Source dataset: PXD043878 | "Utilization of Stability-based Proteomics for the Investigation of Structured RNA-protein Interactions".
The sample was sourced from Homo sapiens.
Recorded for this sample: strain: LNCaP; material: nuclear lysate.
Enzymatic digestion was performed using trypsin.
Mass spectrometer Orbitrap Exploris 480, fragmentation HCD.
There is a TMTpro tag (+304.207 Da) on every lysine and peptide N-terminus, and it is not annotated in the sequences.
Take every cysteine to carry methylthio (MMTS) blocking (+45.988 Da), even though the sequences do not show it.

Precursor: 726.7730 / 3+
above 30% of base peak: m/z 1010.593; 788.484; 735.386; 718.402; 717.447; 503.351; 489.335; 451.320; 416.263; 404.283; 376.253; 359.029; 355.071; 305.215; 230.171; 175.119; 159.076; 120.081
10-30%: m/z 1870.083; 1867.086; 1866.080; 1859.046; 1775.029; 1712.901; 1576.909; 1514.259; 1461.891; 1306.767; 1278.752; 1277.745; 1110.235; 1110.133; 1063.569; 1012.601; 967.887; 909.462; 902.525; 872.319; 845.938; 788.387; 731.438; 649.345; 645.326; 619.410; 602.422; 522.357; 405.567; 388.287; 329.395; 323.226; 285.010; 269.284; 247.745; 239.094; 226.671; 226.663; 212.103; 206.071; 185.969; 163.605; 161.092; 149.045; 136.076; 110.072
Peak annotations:
mz,ion
175.119,y1
416.263,y4
1277.745,y10
1461.891,y12
731.438,y12++
1576.909,y13
1775.029,y15
404.283,b1
503.351,b2
602.422,b3
717.447,b4
788.484,b5
305.215,intact tag
1278.752,y10 isotope
Rank 1: VVVDALSGLKGDLAGR (very strong, 99%)
Modifications: only the fixed ones | Theoretical neutral mass: 2177.3029 Da | Precursor mass error: -2.6 ppm | Bonds covered: 8 of 15 | From protein: Creatine kinase U-type, mitochondrial (CKMT1A, P12532) | Measured neutral mass: 2177.297 Da | Order not shown by the fragments: S7-D12, L13-G15